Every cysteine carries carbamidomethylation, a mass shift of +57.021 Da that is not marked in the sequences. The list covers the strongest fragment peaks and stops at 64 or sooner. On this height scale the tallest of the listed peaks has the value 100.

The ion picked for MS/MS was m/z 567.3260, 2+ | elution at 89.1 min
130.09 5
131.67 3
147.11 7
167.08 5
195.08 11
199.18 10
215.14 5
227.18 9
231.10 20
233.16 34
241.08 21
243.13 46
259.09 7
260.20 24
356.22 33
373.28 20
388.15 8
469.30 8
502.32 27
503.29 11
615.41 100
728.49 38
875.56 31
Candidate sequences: {"EEFILEILK": "99%"}
Modifications: none | Molecular formula: C54H88N10O16 | Mass error: -0.5 ppm | Explained intensity: 89% | Bonds covered: 7 of 8 | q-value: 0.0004 | Protein match: Titin (Ttn, A2ASS6) | Residues the ladder does not order: none
Assigned peaks: y1 at 147.11 | y2 at 260.20 | y3 at 373.28 | y4 at 502.32 | y5 at 615.41 | y6 at 728.49 | y7 at 875.56 | b2 at 259.09 | y1-NH3 at 130.09 | b2-H2O at 241.08 | b3-H2O at 388.15 | a2 at 231.10 | int IL-CO at 199.18 | int LE-CO at 215.14 | int IL at 227.18 | int LE at 243.13 | int ILE at 356.22 | int ILEI at 469.30 | int EFIL at 503.29

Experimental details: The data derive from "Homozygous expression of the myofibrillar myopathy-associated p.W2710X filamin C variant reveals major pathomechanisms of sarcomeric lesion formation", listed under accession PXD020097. Sample source (organism): Mus musculus. Sample conditions: material: soleus muscle fiber sarcoplasm, laser-microdissected; extract: tryptic digest. Proteolytic enzyme: trypsin. Acquisition was done on Q Exactive.